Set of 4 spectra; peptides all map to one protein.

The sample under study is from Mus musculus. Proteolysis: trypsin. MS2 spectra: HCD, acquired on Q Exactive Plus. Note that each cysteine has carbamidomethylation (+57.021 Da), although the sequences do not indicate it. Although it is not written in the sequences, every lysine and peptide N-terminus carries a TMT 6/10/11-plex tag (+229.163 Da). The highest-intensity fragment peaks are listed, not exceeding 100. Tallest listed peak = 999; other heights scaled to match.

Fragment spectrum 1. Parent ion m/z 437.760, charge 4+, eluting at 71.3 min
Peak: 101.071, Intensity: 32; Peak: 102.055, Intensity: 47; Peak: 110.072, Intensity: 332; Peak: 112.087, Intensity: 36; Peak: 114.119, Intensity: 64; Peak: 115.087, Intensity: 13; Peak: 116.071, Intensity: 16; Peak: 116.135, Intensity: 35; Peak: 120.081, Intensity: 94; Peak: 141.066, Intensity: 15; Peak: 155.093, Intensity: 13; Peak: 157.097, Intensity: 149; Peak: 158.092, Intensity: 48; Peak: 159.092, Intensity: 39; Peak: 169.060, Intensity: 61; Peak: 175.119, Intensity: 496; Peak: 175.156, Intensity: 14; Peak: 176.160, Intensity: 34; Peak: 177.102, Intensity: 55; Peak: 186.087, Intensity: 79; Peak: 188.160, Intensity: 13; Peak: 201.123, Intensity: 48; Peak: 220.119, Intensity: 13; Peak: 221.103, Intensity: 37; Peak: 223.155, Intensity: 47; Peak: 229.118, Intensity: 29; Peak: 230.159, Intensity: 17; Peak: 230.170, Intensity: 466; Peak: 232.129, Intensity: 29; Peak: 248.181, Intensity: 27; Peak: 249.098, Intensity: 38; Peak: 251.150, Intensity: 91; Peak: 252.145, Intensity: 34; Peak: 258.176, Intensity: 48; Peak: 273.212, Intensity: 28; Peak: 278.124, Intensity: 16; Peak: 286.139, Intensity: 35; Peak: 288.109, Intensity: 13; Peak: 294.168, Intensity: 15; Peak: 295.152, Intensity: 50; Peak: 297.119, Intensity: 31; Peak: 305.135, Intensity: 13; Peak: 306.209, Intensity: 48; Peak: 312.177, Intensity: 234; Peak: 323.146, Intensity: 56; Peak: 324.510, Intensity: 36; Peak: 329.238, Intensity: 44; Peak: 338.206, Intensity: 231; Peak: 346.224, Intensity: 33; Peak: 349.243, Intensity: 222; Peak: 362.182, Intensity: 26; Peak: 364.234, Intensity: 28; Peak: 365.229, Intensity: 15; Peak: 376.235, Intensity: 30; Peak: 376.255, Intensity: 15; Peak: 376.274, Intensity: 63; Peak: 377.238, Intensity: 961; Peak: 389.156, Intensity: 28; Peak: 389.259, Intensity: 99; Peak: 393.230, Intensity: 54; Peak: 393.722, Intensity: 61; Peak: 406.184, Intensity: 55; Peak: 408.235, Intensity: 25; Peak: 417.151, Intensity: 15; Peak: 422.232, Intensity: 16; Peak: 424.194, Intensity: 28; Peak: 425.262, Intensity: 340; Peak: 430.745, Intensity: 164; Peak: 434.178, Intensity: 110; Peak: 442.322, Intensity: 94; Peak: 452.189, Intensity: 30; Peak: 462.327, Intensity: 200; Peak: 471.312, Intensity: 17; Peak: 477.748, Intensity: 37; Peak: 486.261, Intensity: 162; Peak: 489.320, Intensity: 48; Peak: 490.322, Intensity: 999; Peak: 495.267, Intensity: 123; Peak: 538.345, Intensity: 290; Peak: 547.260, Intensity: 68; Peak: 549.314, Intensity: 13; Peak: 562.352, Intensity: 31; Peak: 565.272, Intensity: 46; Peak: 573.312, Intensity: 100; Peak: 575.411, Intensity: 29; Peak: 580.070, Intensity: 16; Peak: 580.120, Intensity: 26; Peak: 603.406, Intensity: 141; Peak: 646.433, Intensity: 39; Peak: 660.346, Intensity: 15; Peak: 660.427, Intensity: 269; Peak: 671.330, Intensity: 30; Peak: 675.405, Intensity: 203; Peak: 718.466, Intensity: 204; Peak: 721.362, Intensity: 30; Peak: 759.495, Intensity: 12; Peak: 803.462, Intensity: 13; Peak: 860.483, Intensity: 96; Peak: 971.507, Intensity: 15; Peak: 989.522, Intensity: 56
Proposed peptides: {"FLLGVEGQHLLHR": "99%"}
Explained peaks: b2 at 490.322, b1 at 377.238, y1 at 175.119, intact tag at 230.170, y3 at 425.262, imm. H at 110.072, y4 at 538.345, b4 at 660.427, y2 at 312.177, y5++ at 338.206, a1 at 349.243, y5 at 675.405, a2 at 462.327, y7++ at 430.745, y8-H2O++ at 486.261, GV internal at 157.097, b3 at 603.406, y8++ at 495.267, y10++ at 573.312, y7 at 860.483, imm. F at 120.081, HL internal at 251.150, GQ internal at 186.087, y6-NH3++ at 393.722, GQH internal at 323.146, y8 at 989.522, y2-NH3 at 295.152, y1-NH3 at 158.092, VE-CO internal at 201.123, imm. E at 102.055, HL-CO internal at 223.155, imm. R-NH3 at 112.087, GVE internal at 286.139, imm. Q at 101.071, EGQH internal at 452.189, a3 at 575.411, VE internal at 229.118, HLL internal at 364.234, y3-NH3 at 408.235, y7-NH3++ at 422.232, y8-H2O at 971.507, y2-H2O at 294.168, y6 at 803.462, b5 at 759.495

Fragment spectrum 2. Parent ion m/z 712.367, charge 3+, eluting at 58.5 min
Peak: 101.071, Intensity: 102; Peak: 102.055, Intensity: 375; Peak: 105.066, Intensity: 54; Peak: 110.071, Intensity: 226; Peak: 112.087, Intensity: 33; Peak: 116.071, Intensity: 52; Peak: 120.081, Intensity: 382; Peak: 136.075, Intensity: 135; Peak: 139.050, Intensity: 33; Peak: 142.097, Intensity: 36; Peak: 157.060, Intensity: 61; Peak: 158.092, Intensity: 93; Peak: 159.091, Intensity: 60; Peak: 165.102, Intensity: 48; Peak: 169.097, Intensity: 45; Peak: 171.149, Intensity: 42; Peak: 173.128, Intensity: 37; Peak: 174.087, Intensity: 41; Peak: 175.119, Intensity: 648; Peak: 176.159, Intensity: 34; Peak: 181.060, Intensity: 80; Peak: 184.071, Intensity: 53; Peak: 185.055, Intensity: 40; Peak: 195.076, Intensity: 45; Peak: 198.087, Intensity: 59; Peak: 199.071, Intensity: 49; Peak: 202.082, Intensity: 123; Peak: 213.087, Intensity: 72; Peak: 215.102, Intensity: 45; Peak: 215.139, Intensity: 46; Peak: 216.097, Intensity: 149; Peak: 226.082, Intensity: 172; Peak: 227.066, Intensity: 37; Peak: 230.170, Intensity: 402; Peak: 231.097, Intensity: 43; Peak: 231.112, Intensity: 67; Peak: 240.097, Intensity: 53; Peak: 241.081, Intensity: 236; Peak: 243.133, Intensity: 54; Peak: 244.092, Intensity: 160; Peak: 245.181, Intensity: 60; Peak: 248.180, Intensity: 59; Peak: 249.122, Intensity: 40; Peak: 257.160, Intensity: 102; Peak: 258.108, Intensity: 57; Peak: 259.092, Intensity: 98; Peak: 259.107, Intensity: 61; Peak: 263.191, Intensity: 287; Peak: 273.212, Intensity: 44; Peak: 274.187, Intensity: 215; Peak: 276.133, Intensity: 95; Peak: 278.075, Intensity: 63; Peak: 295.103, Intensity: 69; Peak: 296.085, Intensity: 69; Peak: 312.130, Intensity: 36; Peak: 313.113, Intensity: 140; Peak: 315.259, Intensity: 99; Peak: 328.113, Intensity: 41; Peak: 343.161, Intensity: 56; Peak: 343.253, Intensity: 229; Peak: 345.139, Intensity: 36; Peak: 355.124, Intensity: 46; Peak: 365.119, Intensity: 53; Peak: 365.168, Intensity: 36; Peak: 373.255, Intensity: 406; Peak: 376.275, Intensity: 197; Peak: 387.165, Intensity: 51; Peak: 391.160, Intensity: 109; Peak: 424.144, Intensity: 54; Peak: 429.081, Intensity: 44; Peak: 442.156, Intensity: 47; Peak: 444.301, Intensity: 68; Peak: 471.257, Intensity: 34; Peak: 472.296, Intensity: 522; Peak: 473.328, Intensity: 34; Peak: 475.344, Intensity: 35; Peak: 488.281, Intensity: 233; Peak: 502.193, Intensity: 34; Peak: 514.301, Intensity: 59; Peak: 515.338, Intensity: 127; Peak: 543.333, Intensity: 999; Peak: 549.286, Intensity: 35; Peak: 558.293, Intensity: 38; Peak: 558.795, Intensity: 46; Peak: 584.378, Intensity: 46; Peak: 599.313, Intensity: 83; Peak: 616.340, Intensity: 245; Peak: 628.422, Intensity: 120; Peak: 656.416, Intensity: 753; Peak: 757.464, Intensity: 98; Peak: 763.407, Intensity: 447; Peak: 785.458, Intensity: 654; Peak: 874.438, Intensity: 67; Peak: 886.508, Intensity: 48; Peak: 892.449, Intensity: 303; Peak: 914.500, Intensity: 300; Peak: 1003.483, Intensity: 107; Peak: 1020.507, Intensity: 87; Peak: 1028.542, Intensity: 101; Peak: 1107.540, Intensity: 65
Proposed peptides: {"LEALEENSQEFQDVVR": "90%"}
Explained peaks: b3 at 543.333, b4 at 656.416, b5 at 785.458, y1 at 175.119, b2 at 472.296, y6 at 763.407, y3 at 373.255, intact tag at 230.170, imm. F at 120.081, imm. E at 102.055, y7 at 892.449, b6 at 914.500, y5 at 616.340, EE-H2O internal at 241.081, y4 at 488.281, b1 at 343.253, y2 at 274.187, EN-H2O internal at 226.082, EN internal at 244.092, SQ internal at 216.097, a3 at 515.338, NS internal at 202.082, a4 at 628.422, FQD internal at 391.160, y8-NH3 at 1003.483, y2-NH3 at 257.160, imm. Q at 101.071, b7 at 1028.542, a1 at 315.259, EE internal at 259.092, a5 at 757.464, FQ internal at 276.133, y1-NH3 at 158.092, y8 at 1020.507, y5-NH3 at 599.313, a2 at 444.301, y7-H2O at 874.438, y9 at 1107.540, SQ-H2O internal at 198.087, QE internal at 258.108, QDV internal at 343.161, LE internal at 243.133, NS-H2O internal at 184.071, QE-H2O internal at 240.097, a6 at 886.508, LE-CO internal at 215.139, DV internal at 215.102, EE-CO internal at 231.097, NS-CO internal at 174.087, SQE internal at 345.139, y4-NH3 at 471.257, imm. R-NH3 at 112.087

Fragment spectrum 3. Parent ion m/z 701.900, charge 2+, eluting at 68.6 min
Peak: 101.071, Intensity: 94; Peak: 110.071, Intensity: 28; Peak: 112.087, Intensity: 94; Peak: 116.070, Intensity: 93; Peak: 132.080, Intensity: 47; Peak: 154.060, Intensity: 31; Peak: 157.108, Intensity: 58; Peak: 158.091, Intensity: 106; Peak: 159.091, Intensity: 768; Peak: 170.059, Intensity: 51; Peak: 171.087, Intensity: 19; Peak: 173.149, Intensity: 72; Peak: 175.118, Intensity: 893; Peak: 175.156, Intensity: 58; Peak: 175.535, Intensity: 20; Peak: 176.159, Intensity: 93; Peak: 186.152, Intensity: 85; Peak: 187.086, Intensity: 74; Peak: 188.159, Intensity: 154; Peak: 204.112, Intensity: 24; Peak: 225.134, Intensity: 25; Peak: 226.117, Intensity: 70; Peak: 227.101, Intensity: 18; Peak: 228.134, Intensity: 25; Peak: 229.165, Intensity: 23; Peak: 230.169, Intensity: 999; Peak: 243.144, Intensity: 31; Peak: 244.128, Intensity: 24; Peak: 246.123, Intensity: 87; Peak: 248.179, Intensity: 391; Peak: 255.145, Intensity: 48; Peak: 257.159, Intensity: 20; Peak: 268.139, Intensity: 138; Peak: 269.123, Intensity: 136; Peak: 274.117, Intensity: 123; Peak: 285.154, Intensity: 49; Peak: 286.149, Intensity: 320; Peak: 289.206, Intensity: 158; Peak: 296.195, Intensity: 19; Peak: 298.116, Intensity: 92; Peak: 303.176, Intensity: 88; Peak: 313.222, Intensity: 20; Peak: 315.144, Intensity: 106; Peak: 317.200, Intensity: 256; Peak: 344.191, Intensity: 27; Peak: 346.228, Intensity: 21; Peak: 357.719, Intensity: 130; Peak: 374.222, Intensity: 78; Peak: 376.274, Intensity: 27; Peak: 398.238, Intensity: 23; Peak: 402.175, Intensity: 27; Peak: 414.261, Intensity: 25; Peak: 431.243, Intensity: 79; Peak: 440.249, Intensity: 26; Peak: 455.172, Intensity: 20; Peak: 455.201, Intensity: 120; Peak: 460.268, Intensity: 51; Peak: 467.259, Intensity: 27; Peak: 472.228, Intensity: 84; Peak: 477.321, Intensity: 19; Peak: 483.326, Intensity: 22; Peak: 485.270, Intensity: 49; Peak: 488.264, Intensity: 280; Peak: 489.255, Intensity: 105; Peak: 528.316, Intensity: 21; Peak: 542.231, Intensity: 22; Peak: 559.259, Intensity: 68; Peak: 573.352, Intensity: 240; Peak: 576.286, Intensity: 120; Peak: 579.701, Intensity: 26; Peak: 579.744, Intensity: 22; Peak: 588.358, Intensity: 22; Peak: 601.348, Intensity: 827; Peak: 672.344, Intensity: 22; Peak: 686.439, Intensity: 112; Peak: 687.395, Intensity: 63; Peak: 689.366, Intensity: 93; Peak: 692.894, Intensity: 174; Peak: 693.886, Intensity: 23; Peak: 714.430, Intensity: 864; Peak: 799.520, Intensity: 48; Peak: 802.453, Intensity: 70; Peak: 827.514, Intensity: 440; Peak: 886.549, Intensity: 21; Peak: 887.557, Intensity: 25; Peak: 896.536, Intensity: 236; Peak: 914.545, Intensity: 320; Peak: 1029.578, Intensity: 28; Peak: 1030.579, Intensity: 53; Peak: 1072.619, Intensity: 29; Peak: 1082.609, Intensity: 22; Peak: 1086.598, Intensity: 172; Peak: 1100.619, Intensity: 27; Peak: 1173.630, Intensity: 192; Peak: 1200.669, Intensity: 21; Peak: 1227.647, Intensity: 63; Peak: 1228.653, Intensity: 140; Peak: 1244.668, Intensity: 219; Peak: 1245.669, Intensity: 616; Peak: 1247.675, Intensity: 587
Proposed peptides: {"SGGGLLLSWQR": "99%"}
Explained peaks: intact tag at 230.169, y1 at 175.118, b6 at 714.430, b5 at 601.348, imm. W at 159.091, b7 at 827.514, b8 at 914.545, y2-NH3 at 286.149, b4 at 488.264, b1 at 317.200, a5 at 573.352, b8-H2O at 896.536, precursor-H2O++ at 692.894, y10 at 1086.598, a1 at 289.206, SW internal at 274.117, y4 at 576.286, a6 at 686.439, WQ internal at 315.144, y1-NH3 at 158.091, y3 at 489.255, imm. R-NH3 at 112.087, imm. Q at 101.071, y5 at 689.366, y2 at 303.176, SW-CO internal at 246.123, y3-NH3 at 472.228, b3 at 431.243, b2 at 374.222, y6 at 802.453, y4-NH3 at 559.259, y1-H2O at 157.108, a4 at 460.268, GGGL internal at 285.154, a7 at 799.520, y9 at 1029.578, SWQ internal at 402.175, b9 at 1100.619, GGL internal at 228.134, b9-H2O at 1082.609, y5-NH3 at 672.344, a2 at 346.228, a8 at 886.549

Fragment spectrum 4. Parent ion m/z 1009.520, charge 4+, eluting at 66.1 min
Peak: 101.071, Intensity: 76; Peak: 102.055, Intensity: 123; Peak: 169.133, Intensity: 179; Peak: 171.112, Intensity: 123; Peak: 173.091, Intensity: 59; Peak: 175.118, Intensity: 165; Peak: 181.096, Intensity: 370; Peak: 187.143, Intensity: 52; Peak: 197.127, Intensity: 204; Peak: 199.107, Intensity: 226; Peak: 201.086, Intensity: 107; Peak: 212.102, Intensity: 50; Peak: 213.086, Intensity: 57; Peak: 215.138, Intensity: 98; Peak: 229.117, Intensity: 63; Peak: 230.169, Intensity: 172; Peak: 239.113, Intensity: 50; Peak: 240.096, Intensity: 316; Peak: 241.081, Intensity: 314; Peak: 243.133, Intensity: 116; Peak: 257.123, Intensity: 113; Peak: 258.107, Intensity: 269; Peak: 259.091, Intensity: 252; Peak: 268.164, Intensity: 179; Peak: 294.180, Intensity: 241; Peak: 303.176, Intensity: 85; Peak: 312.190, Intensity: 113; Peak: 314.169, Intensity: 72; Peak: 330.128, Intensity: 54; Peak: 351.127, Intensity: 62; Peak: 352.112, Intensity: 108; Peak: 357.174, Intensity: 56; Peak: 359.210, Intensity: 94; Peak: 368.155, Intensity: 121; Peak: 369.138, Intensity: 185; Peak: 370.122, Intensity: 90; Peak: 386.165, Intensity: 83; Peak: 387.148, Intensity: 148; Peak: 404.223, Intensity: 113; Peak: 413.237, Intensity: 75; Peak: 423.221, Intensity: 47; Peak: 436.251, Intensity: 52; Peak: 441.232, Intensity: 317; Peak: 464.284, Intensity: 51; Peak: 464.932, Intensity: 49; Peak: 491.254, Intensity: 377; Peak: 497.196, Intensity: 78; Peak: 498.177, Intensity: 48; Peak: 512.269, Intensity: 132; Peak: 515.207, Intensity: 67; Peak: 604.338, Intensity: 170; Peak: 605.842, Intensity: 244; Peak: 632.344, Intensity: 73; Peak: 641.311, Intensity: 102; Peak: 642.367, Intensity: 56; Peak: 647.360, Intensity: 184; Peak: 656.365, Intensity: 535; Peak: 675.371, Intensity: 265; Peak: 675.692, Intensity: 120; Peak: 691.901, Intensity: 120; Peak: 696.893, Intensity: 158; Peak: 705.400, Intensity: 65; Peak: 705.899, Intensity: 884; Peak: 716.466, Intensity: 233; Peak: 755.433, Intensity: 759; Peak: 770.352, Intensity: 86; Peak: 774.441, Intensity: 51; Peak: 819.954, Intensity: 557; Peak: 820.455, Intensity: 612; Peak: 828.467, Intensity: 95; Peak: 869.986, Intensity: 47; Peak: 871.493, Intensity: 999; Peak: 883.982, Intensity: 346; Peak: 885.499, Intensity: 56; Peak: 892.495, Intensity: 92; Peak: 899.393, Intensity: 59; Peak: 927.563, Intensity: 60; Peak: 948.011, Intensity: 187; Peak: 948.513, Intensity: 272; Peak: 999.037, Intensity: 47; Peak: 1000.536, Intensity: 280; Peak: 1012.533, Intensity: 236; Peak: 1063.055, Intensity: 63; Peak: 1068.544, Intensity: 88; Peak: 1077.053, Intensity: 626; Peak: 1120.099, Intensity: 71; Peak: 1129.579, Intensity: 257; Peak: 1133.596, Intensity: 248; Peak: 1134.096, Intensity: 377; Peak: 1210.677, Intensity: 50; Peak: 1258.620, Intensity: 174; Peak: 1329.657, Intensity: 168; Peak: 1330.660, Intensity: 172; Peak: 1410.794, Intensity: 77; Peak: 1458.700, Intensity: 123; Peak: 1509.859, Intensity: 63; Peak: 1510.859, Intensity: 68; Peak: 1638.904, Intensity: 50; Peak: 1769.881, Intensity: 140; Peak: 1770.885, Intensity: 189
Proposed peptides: {"EKPGGPGETVVEQQEEIPTLEAEEEPVALSTGAR": "99%"}
Explained peaks: y9 at 871.493, b10++ at 705.899, b11++ at 755.433, b16++ at 1077.053, b12++ isotope at 820.455, b12++ at 819.954, b9++ at 656.365, b17++ isotope at 1134.096, y5 at 491.254, PT-H2O internal at 181.096, b13++ at 883.982, EIPT internal at 441.232, EQ-H2O internal at 240.096, EE-H2O internal at 241.081, y10 at 1000.536, b14++ isotope at 948.513, EQ internal at 258.107, y7 at 675.371, y11 at 1129.579, EE internal at 259.091, b17++ at 1133.596, b8++ at 605.842, IPT-H2O internal at 294.180, b15++ at 1012.533, b2 at 716.466, PT internal at 199.107, PV internal at 197.127, y17 isotope at 1770.885, b14++ at 948.011, QEE-H2O internal at 369.138, b9-H2O++ at 647.360, PV-CO internal at 169.133, PVA internal at 268.164, y12 at 1258.620, y13 isotope at 1330.660, intact tag at 230.169, y6 at 604.338, y13 at 1329.657, y1 at 175.118, b10-H2O++ at 696.893, QEE internal at 387.148, y17 at 1769.881, PTLEA internal at 512.269, y14 at 1458.700, VA internal at 171.112, imm. E at 102.055, EQQ-H2O internal at 368.155, EI internal at 243.133, IPT internal at 312.190, QQ internal at 257.123, y4 at 404.223, EA internal at 201.086, PTLEAE internal at 641.311, TL internal at 215.138, b1 at 359.210, b16-NH3++ at 1068.544, y3 at 303.176, EQQ internal at 386.165, b10 at 1410.794, imm. Q at 101.071, LEA internal at 314.169, b11 isotope at 1510.859, EQQE internal at 515.207, b11 at 1509.859, VE internal at 229.117, b5 at 927.563, EA-CO internal at 173.091, VEQ internal at 357.174, EAE internal at 330.128, y9++ at 436.251, TL-CO internal at 187.143, y8 at 774.441, b5++ at 464.284, PGG internal at 212.102, b12 at 1638.904, b8 at 1210.677

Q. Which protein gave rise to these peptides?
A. Protein mono-ADP-ribosyltransferase PARP10 (Parp10, Q8CIE4).

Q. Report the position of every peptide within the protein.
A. SGGGLLLSWQR (34-44), FLLGVEGQHLLHR (480-492), EKPGGPGETVVEQQEEIPTLEAEEEPVALSTGAR (568-601), LEALEENSQEFQDVVR (769-784).

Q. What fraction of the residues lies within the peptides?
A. Of the 960 residues in the protein, the peptides cover 74, or 8%.